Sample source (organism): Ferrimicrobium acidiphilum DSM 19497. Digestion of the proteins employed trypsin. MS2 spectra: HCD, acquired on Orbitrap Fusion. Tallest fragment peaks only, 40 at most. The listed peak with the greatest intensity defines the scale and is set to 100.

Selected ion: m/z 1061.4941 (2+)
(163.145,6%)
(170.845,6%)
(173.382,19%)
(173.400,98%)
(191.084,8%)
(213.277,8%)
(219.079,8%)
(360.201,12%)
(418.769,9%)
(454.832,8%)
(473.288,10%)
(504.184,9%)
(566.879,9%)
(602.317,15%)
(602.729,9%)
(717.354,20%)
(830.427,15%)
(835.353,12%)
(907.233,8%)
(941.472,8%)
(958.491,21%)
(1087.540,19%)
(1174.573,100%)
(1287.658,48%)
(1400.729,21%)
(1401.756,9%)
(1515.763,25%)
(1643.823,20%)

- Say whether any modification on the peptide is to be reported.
  None to report.

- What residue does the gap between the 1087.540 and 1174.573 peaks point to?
  The step is 87.033; serine (S) has residue mass 87.032 and matches it.

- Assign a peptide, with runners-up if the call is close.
  #1 SMMEGADLLSEQIDELQGR (99%)

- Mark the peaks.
  1174.573: y10; 1287.658: y11; 1515.763: y13; 958.491: y8; 1400.729: y12; 1643.823: y15; 717.354: y6; 1087.540: y9; 830.427: y7; 602.317: y5; 360.201: y3; 473.288: y4; 219.079: b2; 941.472: y8-NH3; 191.084: a2

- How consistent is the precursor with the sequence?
  The calculated value is m/z 1061.4932, and the resulting error is +0.9 ppm.